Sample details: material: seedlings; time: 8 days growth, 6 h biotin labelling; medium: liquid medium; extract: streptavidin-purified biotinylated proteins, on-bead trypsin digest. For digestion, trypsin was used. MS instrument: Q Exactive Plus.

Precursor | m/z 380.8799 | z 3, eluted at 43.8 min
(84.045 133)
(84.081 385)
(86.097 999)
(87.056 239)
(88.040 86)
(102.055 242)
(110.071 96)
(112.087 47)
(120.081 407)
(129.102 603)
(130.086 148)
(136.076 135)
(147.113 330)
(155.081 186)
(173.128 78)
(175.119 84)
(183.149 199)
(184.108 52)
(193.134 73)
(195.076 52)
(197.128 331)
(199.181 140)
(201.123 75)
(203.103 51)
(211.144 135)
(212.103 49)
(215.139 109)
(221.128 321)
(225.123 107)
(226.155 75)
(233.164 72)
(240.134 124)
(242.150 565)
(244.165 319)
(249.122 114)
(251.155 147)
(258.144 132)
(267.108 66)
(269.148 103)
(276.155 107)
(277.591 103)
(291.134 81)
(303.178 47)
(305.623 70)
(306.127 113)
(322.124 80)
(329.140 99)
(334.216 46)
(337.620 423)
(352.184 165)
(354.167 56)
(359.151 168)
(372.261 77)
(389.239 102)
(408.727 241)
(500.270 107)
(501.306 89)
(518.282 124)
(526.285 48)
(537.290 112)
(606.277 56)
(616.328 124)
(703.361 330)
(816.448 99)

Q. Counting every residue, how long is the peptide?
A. Number of residues: 10.

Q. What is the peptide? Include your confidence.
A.
1. NPLLSDEKPK (99%)

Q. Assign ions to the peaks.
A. 84.045 [imm. E-H2O]; 84.081 [imm. K-NH3]; 86.097 [imm. L/I]; 87.056 [a1]; 88.040 [imm. D]; 102.055 [imm. E]; 129.102 [y1-H2O]; 130.086 [y1-NH3]; 147.113 [y1]; 184.108 [a2]; 195.076 [b2-NH3]; 212.103 [b2]; 226.155 [y2-H2O]; 242.150 [y4-H2O++]; 244.165 [y2]; 251.155 [y4++]; 352.184 [y6++]; 372.261 [y3]; 408.727 [y7++]; 501.306 [y4]; 526.285 [int PLLSD]; 616.328 [y5]; 703.361 [y6]; 816.448 [y7]